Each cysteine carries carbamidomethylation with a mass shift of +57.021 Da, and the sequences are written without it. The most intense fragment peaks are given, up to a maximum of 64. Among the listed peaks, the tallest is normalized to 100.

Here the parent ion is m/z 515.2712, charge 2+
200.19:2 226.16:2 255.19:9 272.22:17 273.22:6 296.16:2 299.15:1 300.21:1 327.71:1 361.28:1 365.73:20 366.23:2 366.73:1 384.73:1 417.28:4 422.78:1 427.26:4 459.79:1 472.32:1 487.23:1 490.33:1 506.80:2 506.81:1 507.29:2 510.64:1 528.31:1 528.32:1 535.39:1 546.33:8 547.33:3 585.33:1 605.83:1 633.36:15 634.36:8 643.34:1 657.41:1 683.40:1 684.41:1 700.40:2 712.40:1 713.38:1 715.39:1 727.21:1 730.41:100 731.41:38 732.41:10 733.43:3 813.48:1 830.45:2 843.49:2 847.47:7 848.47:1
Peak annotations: 417.28 = y3; 546.33 = y4; 633.36 = y5; 730.41 = y6; 365.73 = y6²⁺; 272.22 = a2; 547.33 = y4 iso1; 634.36 = y5 iso1; 731.41 = y6 iso1
Plausible peptides:
- WLPSEIER: 0.99
Modified residues: none
Error: -1.2 ppm
Matched intensity: 70%
Bonds covered: 4 of 7
Source protein: Uncharacterized vacuolar membrane protein YNL115C (YNL115C, P53925)
Protein positions: 493-500
Measured neutral mass: 1028.528 Da
Termini: one end was not made by the enzyme
Residues the ladder does not order: W1-L2, I6-R8

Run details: Sample species: Saccharomyces cerevisiae. Proteins were proteolysed with trypsin. Fragments were measured at unit resolution, so match them within 0.5 m/z.